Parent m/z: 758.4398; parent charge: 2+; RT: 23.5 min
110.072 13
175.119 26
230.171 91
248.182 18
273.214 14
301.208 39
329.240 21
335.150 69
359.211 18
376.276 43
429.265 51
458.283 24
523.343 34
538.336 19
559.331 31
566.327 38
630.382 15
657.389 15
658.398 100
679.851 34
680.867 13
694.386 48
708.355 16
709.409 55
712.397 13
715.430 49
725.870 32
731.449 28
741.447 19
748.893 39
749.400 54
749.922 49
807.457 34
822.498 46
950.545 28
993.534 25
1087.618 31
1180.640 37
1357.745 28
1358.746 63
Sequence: [TMT6plex]-AQHQLGEFK[TMT6plex] - confident, 99%
PTMs: a TMT 6/10/11-plex tag on the N-terminus and a TMT 6/10/11-plex tag on K9
Molecular formula: C63[13C]8H112N16[15N]2O18
Calculated monoisotopic mass: 1514.8611 Da
Share of listed intensity explained: 46%
Backbone bonds with an ion: 7 of 8
Order not shown by the fragments: G6-E7
Fragment annotation:
| m/z | ion |
|---|---|
| 230.171 | tag ion |
| 709.409 | y4+ |
| 429.265 | b2+ |
| 749.922 | p-NH3++ |
| 694.386 | b4+ |
| 822.498 | y5+ |
| 376.276 | y1+ |
| 301.208 | b1+ |
| 566.327 | b3+ |
| 523.343 | y2+ |
| 807.457 | b5+ |
| 1087.618 | y7+ |
| 950.545 | y6+ |
| 993.534 | b7+ |
| 538.336 | a3+ |
| 273.214 | a1+ |
| 110.072 | imm(H) |

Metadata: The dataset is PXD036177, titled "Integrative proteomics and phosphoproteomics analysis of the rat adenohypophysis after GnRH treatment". The sample under study is from Rattus norvegicus. The sample: material: adenohypophysis; multiplexed conditions: negative control and GnRH (gonadorelin) treated. The peptides result from digestion with trypsin. Fragmentation by HCD; spectra measured on Q Exactive HF.